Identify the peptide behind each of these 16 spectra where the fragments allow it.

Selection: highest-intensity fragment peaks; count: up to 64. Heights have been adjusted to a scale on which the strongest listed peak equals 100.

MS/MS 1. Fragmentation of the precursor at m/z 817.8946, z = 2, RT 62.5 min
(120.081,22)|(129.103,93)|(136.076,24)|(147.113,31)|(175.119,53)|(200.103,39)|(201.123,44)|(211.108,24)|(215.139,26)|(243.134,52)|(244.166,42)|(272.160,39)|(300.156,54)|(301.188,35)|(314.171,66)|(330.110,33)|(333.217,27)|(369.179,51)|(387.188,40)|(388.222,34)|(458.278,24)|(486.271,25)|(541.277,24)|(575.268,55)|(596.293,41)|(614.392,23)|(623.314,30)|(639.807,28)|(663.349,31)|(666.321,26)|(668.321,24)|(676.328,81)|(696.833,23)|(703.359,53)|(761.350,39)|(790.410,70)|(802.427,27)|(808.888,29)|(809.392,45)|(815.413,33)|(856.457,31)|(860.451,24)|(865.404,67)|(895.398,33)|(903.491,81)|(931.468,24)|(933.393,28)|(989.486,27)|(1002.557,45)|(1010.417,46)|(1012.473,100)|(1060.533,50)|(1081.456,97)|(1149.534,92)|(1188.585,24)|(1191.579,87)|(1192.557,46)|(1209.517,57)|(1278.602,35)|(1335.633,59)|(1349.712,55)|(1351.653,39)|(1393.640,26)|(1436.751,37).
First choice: IE[Carbamidomethyl]SVHFSDQFSGPK - 0.60 / [Carbamidomethyl]-IESVHFSDQFSGPK - 0.15 / other - 0.25
These differ only in where the modification sits.
Matched peaks for the first candidate: 1012.473 is y9, 129.103 is y1-H2O, 1149.534 is y10, 865.404 is y8, 1335.633 is y12, 575.268 is y10^2, 300.156 is b2, 369.179 is b3-H2O, 809.392 is prec-H2O^2+i, 244.166 is y2, 387.188 is b3, 272.160 is a2, 761.350 is y13^2, 301.188 is y3, 388.222 is y4, 663.349 is y6, 147.113 is y1, 623.314 is b5, 808.888 is prec-H2O^2, 668.321 is y12^2, 120.081 is Imm-F

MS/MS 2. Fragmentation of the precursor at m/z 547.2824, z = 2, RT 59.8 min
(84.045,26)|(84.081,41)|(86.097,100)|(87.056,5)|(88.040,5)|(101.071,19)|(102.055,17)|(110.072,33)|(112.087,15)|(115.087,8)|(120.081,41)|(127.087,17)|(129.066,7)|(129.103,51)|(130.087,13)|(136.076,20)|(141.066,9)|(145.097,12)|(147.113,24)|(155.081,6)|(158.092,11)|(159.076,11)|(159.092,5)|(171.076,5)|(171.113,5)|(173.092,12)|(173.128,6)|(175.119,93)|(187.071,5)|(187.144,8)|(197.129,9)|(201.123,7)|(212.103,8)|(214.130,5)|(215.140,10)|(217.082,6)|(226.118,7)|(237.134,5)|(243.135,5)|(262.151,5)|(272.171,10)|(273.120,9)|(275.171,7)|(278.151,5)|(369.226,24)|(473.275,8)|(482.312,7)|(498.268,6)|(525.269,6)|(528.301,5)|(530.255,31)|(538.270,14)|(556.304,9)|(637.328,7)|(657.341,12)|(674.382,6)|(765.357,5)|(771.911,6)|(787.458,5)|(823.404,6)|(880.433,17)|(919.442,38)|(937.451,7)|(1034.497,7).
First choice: [Carbamidomethyl]-RGWVTFDR - 0.65 / other - 0.35
Matched peaks: 175.119 is y1, 120.081 is Imm-F, 919.442 is b7, 880.433 is y7, 112.087 is Imm-R-NH3, 538.270 is y4, 657.341 is b5, 158.092 is y1-NH3, 556.304 is b4, 273.120 is y2-NH3, 637.328 is y5, 823.404 is y6, 88.040 is Imm-D, 159.092 is Imm-W, 528.301 is a4, 214.130 is b1

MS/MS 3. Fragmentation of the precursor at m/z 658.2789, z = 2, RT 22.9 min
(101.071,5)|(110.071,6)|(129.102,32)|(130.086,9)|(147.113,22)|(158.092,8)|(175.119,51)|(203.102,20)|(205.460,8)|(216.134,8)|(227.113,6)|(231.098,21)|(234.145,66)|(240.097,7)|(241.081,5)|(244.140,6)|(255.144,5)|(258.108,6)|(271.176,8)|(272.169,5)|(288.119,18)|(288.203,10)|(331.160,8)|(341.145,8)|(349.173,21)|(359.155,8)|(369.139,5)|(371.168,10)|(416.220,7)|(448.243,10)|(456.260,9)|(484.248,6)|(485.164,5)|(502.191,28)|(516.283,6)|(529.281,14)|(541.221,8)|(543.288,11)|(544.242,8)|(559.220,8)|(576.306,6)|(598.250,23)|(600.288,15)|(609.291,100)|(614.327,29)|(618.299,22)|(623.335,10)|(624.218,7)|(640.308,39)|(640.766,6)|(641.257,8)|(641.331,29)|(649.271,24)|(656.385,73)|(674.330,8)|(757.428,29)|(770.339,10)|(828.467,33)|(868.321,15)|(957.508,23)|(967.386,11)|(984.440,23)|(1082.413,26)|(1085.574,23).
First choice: SRSGSS[Phospho]PEVDSK - 0.45 / SRS[Phospho]GSSPEVDSK - 0.25 / SRSGS[Phospho]SPEVDSK - 0.25
These differ only in where the modification sits.
Protein: Serine/arginine repetitive matrix protein 2 (SRRM2, Q9UQ35)
Residues: 1577-1588
Taxon: Homo sapiens
Matched peaks for the first candidate: 609.291 is prec-H3PO4^2, 234.145 is y2, 129.102 is y1-H2O, 1082.413 is b10, 649.271 is prec-H2O^2, 984.440 is b10-H3PO4, 147.113 is y1, 349.173 is y3, 868.321 is b8, 967.386 is b9, 448.243 is y4, 371.168 is b4-NH3, 770.339 is b8-H3PO4, 130.086 is y1-NH3, 216.134 is y2-H2O, 544.242 is b6-H3PO4, 331.160 is y3-H2O, 674.330 is y6, 624.218 is b6-H2O, 244.140 is b2, 227.113 is b2-NH3

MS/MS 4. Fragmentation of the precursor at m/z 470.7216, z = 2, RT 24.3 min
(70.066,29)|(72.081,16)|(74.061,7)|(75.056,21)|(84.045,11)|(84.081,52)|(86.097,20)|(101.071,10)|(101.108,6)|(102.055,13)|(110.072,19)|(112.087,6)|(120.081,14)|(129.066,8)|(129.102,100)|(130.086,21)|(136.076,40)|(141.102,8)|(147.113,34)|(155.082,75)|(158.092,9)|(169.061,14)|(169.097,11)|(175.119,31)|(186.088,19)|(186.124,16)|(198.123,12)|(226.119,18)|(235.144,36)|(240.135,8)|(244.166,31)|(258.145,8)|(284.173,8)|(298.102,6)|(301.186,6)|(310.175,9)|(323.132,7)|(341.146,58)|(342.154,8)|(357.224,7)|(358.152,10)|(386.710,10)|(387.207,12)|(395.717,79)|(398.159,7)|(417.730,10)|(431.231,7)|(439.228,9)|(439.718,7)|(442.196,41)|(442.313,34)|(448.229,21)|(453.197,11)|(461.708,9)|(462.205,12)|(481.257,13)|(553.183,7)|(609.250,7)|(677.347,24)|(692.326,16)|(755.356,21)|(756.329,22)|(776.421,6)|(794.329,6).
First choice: GQSEEIQK with a sodium ion in place of a proton (+21.982 Da) (unlocalised) - 0.30 / other - 0.70
Matched peaks: 129.102 is y1-H2O, 84.081 is Imm-K-NH3, 147.113 is y1, 130.086 is y1-NH3, 755.356 is y6, 86.097 is Imm-L/I, 186.088 is b2, 169.061 is b2-NH3, 102.055 is Imm-E, 462.205 is prec-NH3^2, 84.045 is Imm-E-H2O, 101.071 is Imm-Q, 158.092 is a2, 258.145 is y2-NH3, 553.183 is b5, 794.329 is b7, 101.108 is Imm-K

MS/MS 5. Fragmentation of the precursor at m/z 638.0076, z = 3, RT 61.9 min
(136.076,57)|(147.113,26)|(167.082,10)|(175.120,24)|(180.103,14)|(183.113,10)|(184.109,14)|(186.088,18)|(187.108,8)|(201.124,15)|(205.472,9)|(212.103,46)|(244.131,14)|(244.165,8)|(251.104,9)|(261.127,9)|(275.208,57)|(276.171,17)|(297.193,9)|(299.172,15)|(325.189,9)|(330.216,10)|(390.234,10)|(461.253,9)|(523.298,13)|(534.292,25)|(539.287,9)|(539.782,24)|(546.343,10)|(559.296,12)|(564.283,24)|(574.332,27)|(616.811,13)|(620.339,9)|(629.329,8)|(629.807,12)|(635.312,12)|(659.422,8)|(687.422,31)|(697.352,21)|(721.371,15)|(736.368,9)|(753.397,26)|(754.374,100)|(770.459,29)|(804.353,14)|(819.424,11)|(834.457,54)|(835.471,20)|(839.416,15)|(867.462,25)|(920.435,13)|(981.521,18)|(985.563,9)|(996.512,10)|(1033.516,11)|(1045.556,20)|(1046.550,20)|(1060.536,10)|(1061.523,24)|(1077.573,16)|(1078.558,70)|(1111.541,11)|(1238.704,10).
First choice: FKGQILM[Oxidation]PNIGYGSN[Deamidated]KK - 0.95
PTMs: oxidation on M7 and deamidation on N15
Matched intensity: 64%
Protein: Large ribosomal subunit protein eL32 (RPL32, P62910)
Residues: 49-65
Taxon: Homo sapiens
Matched peaks: 754.374 is y7, 1078.558 is y10, 136.076 is Imm-Y, 275.208 is y2, 834.457 is b7, 212.103 is internal PN, 687.422 is b6, 770.459 is b7-CH4SO, 574.332 is b5, 147.113 is y1, 867.462 is y8, 534.292 is y5, 1061.523 is y10-NH3, 539.782 is y10^2, 697.352 is y6, 1045.556 is b9, 186.088 is internal GQ, 276.171 is b2, 299.172 is internal GQI, 184.109 is internal PN-CO, 244.131 is internal N[Deamidated]K, 390.234 is y3, 546.343 is a5, 1060.536 is y10-H2O, 461.253 is b4, 261.127 is internal LM[Oxidation], 325.189 is internal PNI, 736.368 is y7-H2O, 187.108 is y3-NH3^2, 659.422 is a6

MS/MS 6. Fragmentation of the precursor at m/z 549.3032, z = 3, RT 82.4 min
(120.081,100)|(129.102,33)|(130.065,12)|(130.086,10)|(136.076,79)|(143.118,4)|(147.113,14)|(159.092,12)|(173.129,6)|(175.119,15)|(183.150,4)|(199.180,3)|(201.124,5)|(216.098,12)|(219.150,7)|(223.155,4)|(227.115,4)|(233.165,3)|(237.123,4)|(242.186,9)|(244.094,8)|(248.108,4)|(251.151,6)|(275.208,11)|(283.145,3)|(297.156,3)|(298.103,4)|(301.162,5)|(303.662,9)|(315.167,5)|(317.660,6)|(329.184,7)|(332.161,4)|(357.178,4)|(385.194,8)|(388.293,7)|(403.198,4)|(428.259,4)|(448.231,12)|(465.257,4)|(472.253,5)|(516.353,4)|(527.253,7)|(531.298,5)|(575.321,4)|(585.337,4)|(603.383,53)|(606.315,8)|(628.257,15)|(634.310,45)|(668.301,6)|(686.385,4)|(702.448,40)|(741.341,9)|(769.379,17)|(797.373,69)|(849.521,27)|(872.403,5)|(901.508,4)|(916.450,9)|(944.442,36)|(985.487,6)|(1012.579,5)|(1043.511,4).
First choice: [Carbamidomethyl]-SRFWYFVSQLKK - 0.70 / other - 0.30
Matched peaks: 120.081 is Imm-F, 136.076 is Imm-Y, 797.373 is b5, 603.383 is y5, 634.310 is b4, 702.448 is y6, 944.442 is b6, 129.102 is y1-H2O, 849.521 is y7, 769.379 is a5, 147.113 is y1, 159.092 is Imm-W, 448.231 is b3, 216.098 is internal SQ, 275.208 is y2, 130.086 is y1-NH3, 916.450 is a6, 242.186 is internal LK, 606.315 is a4, 329.184 is internal SQL, 388.293 is y3, 317.660 is b4^2, 1012.579 is y8, 315.167 is internal VSQ, 301.162 is b2, 516.353 is y4, 1043.511 is b7, 297.156 is internal VSQ-H2O

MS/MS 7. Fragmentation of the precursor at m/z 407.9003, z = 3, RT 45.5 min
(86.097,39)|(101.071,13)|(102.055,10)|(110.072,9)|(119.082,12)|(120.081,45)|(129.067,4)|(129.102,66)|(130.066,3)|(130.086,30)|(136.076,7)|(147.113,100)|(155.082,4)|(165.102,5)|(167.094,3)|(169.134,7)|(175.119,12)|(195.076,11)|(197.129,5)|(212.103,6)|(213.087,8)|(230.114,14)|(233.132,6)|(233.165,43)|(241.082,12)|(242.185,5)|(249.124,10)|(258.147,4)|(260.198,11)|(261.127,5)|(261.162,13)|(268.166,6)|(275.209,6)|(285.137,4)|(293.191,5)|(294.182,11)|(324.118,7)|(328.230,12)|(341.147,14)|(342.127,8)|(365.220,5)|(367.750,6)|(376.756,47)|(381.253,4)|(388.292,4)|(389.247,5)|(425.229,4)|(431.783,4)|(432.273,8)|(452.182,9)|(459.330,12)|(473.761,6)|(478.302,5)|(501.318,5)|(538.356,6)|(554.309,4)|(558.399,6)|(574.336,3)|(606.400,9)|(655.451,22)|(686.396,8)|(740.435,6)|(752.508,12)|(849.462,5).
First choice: EET[Dehydrated]QPPVALKK - 0.45 / EE[Dehydrated]TQPPVALKK - 0.20 / E[Dehydrated]ETQPPVALKK - 0.20
These differ only in where the modification sits.
Protein: SERPINE1 mRNA-binding protein 1 (SERBP1, Q8NC51)
Residues: 93-103
Taxon: Homo sapiens
Matched peaks for the first candidate: 147.113 is y1, 129.102 is y1-H2O, 376.756 is y7^2, 86.097 is Imm-L/I, 130.086 is y1-NH3, 655.451 is y6, 341.147 is internal ET[Dehydrated]Q, 101.071 is Imm-Q, 459.330 is y4, 328.230 is y6^2, 752.508 is y7, 241.082 is b2-H2O, 294.182 is internal PPV, 195.076 is internal ET[Dehydrated]-H2O, 102.055 is a1, 606.400 is internal PPVALK, 452.182 is b4-H2O, 213.087 is internal ET[Dehydrated], 342.127 is b3, 432.273 is y8-NH3^2, 324.118 is b3-H2O, 169.134 is internal PV-CO, 558.399 is y5, 212.103 is internal T[Dehydrated]Q, 268.166 is internal PVA, 275.209 is y2, 197.129 is internal PV, 478.302 is internal PPVAL, 365.220 is internal PPVA, 242.185 is internal LK, 388.292 is y3, 381.253 is internal PVAL

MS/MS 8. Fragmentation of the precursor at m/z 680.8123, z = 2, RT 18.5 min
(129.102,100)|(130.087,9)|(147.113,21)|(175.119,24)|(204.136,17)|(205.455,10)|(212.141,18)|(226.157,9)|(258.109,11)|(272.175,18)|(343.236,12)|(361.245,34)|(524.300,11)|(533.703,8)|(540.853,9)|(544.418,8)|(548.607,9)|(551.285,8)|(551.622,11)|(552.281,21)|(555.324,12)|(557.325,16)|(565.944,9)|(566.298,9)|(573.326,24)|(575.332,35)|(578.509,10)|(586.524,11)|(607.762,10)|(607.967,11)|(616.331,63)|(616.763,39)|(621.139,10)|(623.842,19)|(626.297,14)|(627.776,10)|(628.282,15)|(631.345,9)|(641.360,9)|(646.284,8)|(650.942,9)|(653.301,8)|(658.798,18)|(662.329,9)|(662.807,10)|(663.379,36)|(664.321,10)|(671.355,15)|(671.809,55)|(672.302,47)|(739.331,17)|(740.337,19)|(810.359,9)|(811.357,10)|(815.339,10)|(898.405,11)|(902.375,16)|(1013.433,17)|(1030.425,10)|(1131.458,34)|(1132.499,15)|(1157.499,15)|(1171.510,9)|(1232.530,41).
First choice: KTTQSGQMSGEGK with a sodium ion in place of a proton (+21.982 Da); the site is not settled - 0.90
Protein: Cleavage and polyadenylation specificity factor subunit 6 (CPSF6, Q16630)
Residues: 173-185
Taxon: Homo sapiens
Matched peaks: 129.102 is y1-H2O, 671.809 is prec-H2O^2, 672.302 is prec-NH3^2, 1232.530 is y12, 616.763 is y12^2, 1131.458 is y11, 147.113 is y1, 212.141 is b2-H2O, 204.136 is y2, 902.375 is y9, 1157.499 is b11, 815.339 is y8, 607.762 is b12^2, 1030.425 is y10, 130.087 is y1-NH3

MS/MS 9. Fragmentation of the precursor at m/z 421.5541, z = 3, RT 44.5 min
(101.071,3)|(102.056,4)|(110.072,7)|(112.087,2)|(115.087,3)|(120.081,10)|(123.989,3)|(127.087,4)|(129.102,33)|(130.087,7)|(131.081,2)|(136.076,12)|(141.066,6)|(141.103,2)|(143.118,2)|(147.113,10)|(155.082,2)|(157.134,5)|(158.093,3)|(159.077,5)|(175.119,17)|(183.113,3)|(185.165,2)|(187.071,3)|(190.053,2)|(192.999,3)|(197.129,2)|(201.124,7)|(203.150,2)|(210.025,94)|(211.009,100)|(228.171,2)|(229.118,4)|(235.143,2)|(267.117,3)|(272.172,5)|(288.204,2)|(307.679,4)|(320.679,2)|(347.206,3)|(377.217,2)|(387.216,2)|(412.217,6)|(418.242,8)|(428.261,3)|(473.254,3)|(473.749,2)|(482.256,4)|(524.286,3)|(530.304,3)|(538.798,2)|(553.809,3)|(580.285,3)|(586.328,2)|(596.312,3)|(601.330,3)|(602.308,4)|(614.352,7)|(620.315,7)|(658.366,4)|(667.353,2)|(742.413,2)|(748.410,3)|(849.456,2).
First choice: ADINTKW[Oxidation]AATR - 0.40 / other - 0.60
Matched peaks: 175.119 is y1, 418.242 is y4, 620.315 is y5, 159.077 is a2, 482.256 is y8^2, 602.308 is y5-H2O, 187.071 is b2, 596.312 is y10^2, 158.093 is y1-NH3, 748.410 is y6, 473.254 is y8-H2O^2, 347.206 is y3, 538.798 is y9^2, 112.087 is Imm-R-NH3, 849.456 is y7

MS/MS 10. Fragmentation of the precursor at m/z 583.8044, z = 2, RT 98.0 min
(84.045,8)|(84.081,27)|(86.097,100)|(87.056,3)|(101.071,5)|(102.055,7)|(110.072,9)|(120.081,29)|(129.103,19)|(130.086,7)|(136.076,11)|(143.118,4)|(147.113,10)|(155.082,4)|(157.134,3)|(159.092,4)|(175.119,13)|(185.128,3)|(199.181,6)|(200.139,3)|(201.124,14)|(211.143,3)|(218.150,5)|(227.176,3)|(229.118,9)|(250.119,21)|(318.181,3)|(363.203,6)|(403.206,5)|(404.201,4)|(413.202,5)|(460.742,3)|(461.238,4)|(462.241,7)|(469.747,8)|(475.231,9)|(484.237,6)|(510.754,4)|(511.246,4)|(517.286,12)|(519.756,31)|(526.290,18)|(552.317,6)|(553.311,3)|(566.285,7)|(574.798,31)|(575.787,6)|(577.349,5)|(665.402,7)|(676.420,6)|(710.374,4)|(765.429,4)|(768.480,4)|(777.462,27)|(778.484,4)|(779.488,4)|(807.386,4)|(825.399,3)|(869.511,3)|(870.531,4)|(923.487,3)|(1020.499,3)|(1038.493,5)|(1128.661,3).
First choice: DLLDLLVEAK and a calcium ion in place of two protons (+37.947 Da), position not fixed by the fragments - 0.90
Matched peaks: 86.097 is Imm-L/I, 574.798 is prec-H2O^2, 84.081 is Imm-K-NH3, 129.103 is y1-H2O, 526.290 is y9^2, 201.124 is a2, 517.286 is y9-H2O^2, 147.113 is y1, 229.118 is b2, 469.747 is y8^2, 130.086 is y1-NH3, 199.181 is internal LL-CO, 218.150 is y2, 413.202 is y7^2, 710.374 is y6, 807.386 is y7-H2O, 461.238 is y8-NH3^2, 404.201 is y7-H2O^2, 460.742 is y8-H2O^2, 227.176 is internal LL, 200.139 is y2-H2O, 1020.499 is b9, 825.399 is y7

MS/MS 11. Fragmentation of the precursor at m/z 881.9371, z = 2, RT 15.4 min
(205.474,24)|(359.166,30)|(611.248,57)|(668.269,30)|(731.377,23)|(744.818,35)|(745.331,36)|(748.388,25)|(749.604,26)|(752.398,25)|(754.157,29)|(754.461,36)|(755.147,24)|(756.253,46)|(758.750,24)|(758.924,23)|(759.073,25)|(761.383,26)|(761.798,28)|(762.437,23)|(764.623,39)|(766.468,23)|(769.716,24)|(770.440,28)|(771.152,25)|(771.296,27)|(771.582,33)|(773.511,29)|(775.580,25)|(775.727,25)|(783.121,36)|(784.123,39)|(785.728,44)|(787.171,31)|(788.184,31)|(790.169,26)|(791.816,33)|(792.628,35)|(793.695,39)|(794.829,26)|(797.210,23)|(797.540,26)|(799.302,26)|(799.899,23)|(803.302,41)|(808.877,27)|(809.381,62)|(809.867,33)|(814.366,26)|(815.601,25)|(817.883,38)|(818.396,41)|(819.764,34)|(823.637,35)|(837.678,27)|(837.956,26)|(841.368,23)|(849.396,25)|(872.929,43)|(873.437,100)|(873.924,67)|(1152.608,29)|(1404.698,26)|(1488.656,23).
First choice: unknown

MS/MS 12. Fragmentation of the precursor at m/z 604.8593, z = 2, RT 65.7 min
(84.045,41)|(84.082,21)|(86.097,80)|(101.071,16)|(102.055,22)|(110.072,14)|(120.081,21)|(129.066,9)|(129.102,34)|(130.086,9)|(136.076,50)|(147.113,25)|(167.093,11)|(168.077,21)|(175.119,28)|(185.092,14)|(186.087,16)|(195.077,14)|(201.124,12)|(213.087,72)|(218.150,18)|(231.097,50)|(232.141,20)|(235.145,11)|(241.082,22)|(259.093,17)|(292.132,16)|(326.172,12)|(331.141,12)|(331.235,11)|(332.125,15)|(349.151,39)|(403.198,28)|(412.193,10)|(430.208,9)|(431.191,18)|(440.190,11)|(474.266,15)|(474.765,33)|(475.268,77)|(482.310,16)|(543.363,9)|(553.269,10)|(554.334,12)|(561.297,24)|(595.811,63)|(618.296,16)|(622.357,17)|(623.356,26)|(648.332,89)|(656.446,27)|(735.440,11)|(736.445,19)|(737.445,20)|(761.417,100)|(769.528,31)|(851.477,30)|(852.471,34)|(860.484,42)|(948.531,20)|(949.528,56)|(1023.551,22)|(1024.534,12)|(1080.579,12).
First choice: TSGH[Carbamidomethyl]LLLGVVR - 0.70 / other - 0.30
Matched peaks: 86.097 is Imm-L/I, 769.528 is y7, 175.119 is y1, 656.446 is y6, 482.310 is y8^2, 110.072 is Imm-H, 554.334 is y10^2, 440.190 is b4, 412.193 is a4, 553.269 is b5, 543.363 is y5

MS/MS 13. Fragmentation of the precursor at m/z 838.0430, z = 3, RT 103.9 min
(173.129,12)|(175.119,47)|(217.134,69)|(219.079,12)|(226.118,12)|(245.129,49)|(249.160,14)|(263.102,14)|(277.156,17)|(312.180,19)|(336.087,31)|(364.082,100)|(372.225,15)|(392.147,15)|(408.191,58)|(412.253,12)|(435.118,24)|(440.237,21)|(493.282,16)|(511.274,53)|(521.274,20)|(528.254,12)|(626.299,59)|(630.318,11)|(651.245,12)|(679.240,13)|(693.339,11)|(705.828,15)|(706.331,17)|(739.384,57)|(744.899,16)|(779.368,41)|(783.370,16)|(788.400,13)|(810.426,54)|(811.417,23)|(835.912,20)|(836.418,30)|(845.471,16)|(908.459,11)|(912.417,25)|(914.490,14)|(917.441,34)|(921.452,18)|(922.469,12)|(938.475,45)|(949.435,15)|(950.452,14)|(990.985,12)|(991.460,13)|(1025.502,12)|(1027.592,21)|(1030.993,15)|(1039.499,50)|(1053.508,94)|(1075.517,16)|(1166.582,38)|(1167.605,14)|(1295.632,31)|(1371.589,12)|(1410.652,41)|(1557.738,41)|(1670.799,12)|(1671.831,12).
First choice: C[Trioxidation]DPAPFYLFDEIDQALDAQHR - 0.85 / other - 0.15
PTMs: trioxidation on C1
Matched intensity: 78%
Protein: Structural maintenance of chromosomes protein 3 (SMC3, Q9UQE7)
Residues: 1134-1154
Taxon: Homo sapiens
Matched peaks: 364.082 is b3, 1053.508 is y9, 217.134 is internal PF-CO, 626.299 is y5, 408.191 is internal PFY, 739.384 is y6, 810.426 is y7, 511.274 is y4, 1039.499 is y17^2, 245.129 is internal PF, 175.119 is y1, 938.475 is y8, 1410.652 is y12, 779.368 is y13^2, 1557.738 is y13, 1166.582 is y10, 917.441 is y15^2, 1295.632 is y11, 336.087 is a3, 836.418 is y14^2+i, 435.118 is b4, 440.237 is y3, 521.274 is internal PFYL, 835.912 is y14^2, 312.180 is y2, 921.452 is y8-NH3, 277.156 is internal YL, 706.331 is y12^2+i, 783.370 is internal PFYLFD, 392.147 is internal FDE, 1030.993 is y17-NH3^2, 705.828 is y12^2, 263.102 is internal FD, 249.160 is internal YL-CO, 679.240 is b6, 1670.799 is y14, 990.985 is y16^2, 651.245 is a6

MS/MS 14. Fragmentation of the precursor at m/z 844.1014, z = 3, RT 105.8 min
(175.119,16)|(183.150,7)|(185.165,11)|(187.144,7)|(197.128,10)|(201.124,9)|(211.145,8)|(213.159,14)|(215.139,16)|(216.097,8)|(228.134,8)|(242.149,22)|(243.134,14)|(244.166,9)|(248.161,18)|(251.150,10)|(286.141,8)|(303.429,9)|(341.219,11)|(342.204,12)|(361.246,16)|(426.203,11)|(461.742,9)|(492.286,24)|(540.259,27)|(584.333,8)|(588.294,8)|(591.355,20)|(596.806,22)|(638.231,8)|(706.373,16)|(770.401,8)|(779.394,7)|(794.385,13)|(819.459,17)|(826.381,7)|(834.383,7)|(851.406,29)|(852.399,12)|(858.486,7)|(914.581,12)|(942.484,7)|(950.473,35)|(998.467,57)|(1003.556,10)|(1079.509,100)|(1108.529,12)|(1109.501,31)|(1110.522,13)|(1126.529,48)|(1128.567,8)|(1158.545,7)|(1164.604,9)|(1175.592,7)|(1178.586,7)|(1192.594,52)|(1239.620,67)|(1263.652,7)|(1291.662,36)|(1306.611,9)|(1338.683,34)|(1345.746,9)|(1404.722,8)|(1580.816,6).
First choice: LHAGATNEGVEIVLQ[Deamidated]C[Carbamidomethyl]LDVM[Oxidation]LTK via the M+2 peak - 0.50 / LHAGATNEGVEIVLQC[Carbamidomethyl]LDVM[Oxidation]LTK via the M+3 peak - 0.40
The 1 Da shift has two readings: isotope or deamidation.
Protein: Nucleolar complex protein 3 homolog (NOC3L, Q8WTT2)
Residues: 591-613
Taxon: Homo sapiens
Matched peaks for the first candidate: 1079.509 is b11, 1192.594 is b12, 1291.662 is b13, 950.473 is b10, 851.406 is b9, 540.259 is b11^2, 596.806 is b12^2, 248.161 is y2, 361.246 is y3, 794.385 is b8, 342.204 is internal VEI, 426.203 is b9^2, 251.150 is b2, 1164.604 is a12, 1404.722 is b14, 286.141 is internal EGV, 588.294 is b12-NH3^2, 834.383 is b9-NH3, 1175.592 is b12-NH3

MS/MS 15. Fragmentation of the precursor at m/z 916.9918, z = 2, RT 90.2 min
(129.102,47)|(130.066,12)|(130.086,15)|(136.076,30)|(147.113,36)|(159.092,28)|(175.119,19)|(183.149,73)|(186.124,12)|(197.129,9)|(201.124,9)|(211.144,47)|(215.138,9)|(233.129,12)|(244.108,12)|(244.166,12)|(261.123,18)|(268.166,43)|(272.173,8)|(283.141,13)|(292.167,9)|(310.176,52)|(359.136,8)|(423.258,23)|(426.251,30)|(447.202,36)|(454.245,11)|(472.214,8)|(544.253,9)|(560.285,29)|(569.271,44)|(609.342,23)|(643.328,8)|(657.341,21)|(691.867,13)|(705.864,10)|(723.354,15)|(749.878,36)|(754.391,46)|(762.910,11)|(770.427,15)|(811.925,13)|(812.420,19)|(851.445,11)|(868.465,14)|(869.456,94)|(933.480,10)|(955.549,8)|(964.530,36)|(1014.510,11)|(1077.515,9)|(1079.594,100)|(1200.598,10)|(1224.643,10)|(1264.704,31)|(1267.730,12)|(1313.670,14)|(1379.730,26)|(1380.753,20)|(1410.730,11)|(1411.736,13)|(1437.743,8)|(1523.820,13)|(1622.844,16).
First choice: PLGWDGKPIPYWLYK - 0.99
PTMs: none
Matched intensity: 81%
Protein: Splicing factor 3A subunit 3 (SF3A3, Q12874)
Residues: 384-398
Taxon: Homo sapiens
Matched peaks: 1079.594 is y8, 869.456 is y6, 183.149 is a2, 310.176 is y2, 129.102 is y1-H2O, 211.144 is b2, 754.391 is b7, 569.271 is b5, 268.166 is b3, 147.113 is y1, 447.202 is internal PYW, 964.530 is b9, 1264.704 is y10, 426.251 is a4, 136.076 is Imm-Y, 560.285 is internal IPYW, 159.092 is Imm-W, 1379.730 is y11, 423.258 is y3, 609.342 is y4, 657.341 is internal PIPYW, 812.420 is y13^2+i, 261.123 is internal PY, 1622.844 is y13, 770.427 is internal PIPYWL, 130.086 is y1-NH3, 723.354 is internal PYWLY, 868.465 is y14^2, 811.925 is y13^2, 1523.820 is b13, 1411.736 is b12+i, 186.124 is internal GK, 233.129 is internal PY-CO, 244.108 is internal GW, 1410.730 is b12, 851.445 is b8, 454.245 is b4, 705.864 is b12^2, 1224.643 is b11, 292.167 is y2-H2O, 359.136 is internal GWD

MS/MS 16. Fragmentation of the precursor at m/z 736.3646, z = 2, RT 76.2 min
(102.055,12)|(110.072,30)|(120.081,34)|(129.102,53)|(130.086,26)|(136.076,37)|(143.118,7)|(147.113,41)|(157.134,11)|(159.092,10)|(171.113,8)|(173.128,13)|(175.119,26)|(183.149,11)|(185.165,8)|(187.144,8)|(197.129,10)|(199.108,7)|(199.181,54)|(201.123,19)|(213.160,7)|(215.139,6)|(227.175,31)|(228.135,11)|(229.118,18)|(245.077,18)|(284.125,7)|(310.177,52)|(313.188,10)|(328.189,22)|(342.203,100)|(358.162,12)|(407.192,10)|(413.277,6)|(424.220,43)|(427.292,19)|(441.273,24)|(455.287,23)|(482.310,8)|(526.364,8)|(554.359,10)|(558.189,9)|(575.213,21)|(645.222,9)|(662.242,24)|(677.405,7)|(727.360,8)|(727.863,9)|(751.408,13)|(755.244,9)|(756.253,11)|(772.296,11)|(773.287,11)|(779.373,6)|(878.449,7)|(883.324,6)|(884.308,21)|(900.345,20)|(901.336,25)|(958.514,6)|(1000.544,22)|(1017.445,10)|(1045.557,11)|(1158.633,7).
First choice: LLDLVQQSC[Trioxidation]NYK - 0.90
PTMs: trioxidation on C9
Matched intensity: 65%
Protein: NHP2-like protein 1 (SNU13, P55769)
Residues: 22-33
Taxon: Homo sapiens
Matched peaks: 342.203 is b3, 199.181 is a2, 129.102 is y1-H2O, 310.177 is y2, 424.220 is y3, 147.113 is y1, 136.076 is Imm-Y, 227.175 is b2, 130.086 is y1-NH3, 901.336 is y7-NH3, 441.273 is internal LDLV, 662.242 is y5, 455.287 is b4, 328.189 is internal DLV, 575.213 is y4, 900.345 is y7-H2O, 427.292 is a4, 201.123 is internal LD-CO, 229.118 is internal LD, 772.296 is y6-H2O, 228.135 is internal VQ, 407.192 is y3-NH3, 554.359 is b5, 727.863 is prec-H2O^2+i, 558.189 is y4-NH3, 645.222 is y5-NH3, 526.364 is a5, 185.165 is internal LV-CO, 727.360 is prec-H2O^2, 213.160 is internal LV

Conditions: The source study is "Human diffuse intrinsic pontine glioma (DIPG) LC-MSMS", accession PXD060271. Organism: Homo sapiens. Enzyme: trypsin. The spectra come from Q Exactive HF, and fragmentation was by HCD.